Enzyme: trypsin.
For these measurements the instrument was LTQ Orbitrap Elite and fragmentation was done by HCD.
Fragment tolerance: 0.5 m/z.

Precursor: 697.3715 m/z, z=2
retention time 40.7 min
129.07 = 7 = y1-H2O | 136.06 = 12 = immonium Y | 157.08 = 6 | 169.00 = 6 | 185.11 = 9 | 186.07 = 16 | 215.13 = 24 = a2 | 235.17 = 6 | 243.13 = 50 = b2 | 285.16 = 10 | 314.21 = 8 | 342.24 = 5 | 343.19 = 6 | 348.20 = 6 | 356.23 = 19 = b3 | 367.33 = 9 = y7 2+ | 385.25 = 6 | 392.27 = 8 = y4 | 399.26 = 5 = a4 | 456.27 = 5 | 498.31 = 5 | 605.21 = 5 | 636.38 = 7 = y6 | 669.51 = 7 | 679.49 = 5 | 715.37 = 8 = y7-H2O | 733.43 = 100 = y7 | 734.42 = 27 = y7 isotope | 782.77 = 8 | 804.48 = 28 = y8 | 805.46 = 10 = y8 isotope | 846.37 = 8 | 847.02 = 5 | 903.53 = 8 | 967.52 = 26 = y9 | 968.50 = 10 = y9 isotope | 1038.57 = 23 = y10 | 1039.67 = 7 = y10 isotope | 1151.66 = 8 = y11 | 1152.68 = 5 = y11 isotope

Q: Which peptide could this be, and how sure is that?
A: LELAYAPPFSSAK, probability 0.99